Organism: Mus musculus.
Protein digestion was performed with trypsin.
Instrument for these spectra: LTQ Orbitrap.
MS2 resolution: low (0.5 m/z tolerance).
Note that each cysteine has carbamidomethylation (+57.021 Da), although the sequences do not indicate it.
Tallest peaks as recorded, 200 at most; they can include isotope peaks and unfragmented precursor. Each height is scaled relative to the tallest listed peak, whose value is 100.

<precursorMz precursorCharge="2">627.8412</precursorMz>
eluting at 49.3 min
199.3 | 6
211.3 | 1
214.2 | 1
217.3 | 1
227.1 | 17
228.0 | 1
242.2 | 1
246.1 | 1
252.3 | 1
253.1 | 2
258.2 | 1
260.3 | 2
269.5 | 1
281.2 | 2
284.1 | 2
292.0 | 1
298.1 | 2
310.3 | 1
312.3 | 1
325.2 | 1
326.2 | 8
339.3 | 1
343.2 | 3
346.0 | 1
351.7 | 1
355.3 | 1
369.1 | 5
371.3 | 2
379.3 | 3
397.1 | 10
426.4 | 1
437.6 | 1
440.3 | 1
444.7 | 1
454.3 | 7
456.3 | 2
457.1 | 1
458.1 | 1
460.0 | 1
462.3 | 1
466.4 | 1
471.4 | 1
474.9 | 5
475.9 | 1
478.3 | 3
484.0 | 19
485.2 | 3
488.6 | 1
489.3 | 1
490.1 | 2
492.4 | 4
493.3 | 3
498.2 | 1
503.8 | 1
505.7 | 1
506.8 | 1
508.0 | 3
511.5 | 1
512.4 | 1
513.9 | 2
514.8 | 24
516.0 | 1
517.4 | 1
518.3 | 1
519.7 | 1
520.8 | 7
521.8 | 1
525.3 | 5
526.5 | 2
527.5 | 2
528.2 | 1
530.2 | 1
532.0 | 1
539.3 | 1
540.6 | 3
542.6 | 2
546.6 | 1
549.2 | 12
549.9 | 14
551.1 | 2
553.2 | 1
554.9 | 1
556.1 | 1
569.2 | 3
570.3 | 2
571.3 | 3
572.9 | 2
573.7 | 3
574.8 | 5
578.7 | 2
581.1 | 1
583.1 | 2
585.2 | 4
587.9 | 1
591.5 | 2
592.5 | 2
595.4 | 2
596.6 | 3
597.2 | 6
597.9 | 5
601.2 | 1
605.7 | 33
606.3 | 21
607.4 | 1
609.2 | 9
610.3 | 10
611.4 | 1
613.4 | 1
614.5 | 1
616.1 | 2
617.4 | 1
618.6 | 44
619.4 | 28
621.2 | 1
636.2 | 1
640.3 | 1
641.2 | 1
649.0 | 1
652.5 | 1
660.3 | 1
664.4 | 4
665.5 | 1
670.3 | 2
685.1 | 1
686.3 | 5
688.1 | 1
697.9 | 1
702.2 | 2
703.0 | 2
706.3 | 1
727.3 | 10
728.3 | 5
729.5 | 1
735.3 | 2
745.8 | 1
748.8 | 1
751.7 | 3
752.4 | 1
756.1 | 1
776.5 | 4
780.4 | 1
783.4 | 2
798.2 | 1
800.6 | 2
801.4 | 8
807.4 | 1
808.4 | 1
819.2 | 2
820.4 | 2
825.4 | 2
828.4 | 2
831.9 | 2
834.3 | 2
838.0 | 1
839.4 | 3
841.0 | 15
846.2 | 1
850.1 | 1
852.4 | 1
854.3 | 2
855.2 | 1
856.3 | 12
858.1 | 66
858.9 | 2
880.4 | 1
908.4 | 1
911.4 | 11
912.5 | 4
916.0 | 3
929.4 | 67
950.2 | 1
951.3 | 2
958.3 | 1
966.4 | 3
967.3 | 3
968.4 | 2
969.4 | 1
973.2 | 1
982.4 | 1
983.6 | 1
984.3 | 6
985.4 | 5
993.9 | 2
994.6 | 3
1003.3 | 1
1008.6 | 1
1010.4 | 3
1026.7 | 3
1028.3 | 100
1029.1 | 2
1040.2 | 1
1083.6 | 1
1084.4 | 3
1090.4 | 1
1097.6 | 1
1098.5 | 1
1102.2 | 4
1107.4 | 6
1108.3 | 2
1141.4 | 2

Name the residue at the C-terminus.
Lysine, K.

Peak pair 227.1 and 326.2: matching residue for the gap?
Subtraction gives 99.1, which matches the residue mass of valine (V) (99.1).

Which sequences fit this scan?
1. ILVAGDTMDSVK(+6)	0.99

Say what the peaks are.
y(5) at 585.2; y(6) +T at 686.3; y(8) +GD at 858.1; y(9) +A at 929.4; y(10) +V at 1028.3; y(10)++ at 514.8; y(11) +L at 1141.4; b(2) +IL at 227.1; b(3) +V at 326.2; b(4) +A at 397.1; b(6) +GD at 569.2; y(9)-H2O at 911.4; y(10)-H2O at 1010.4; b(4)-H2O at 379.3; b(11)-H2O at 1084.4; a(2) at 199.3; a(4) at 369.1; y(7) or b(8) at 801.4; p-H2O++ at 618.6; y(9)-H2O 13C at 912.5

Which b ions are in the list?
b2, b3, b4 and b6.

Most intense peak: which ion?
m/z 1028.3 represents y(10), namely the last 10 residues (VAGDTMDSVK), charge 1+.

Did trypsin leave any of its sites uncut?
Missed cleavages: none.

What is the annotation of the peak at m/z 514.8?
The m/z 514.8 peak is y(10)++, meaning the last 10 residues (VAGDTMDSVK), charge 2+.